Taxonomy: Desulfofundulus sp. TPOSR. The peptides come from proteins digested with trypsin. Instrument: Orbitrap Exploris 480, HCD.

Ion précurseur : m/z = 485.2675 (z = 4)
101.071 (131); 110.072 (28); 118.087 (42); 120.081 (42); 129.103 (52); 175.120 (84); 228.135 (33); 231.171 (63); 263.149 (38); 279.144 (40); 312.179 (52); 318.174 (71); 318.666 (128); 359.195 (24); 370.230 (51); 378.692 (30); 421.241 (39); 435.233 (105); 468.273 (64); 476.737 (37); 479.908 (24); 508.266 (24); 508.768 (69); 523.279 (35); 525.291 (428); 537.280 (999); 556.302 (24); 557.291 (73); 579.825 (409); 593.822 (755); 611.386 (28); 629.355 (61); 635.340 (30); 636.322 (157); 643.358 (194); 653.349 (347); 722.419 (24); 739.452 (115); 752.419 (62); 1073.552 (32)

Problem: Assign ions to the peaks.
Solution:
| m/z | ion |
|---|---|
| 101.071 | imm. Q |
| 110.072 | imm. H |
| 120.081 | imm. F |
| 175.120 | y1 |
| 228.135 | int(VQ) |
| 263.149 | y5^2 |
| 279.144 | b4^2 |
| 312.179 | y2 |
| 318.666 | y6-NH3^2 |
| 378.692 | b6^2 |
| 435.233 | b7^2 |
| 468.273 | y4 |
| 508.266 | y5-NH3 |
| 508.768 | b8^2 |
| 525.291 | y5 |
| 537.280 | b9^2 |
| 593.822 | b10^2 |
| 636.322 | y6-NH3 |
| 643.358 | b11^2 |
| 653.349 | y6 |
| 752.419 | y7 |
| 1073.552 | b9 |

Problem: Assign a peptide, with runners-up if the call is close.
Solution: {"RREDQALFGIVQGGVHR": "99%"}

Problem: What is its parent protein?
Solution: Queuine tRNA-ribosyltransferase (tgt, A0A1M6H7G1, Desulfofundulus thermosubterraneus), residues 178 to 194.

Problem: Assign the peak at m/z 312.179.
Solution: The peak at m/z 312.179 comes from y2, that is, the last 2 residues (HR), charge 1+.

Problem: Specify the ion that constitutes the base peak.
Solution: m/z 537.280 represents b9^2, namely the first 9 residues (RREDQALFG), charge 2+.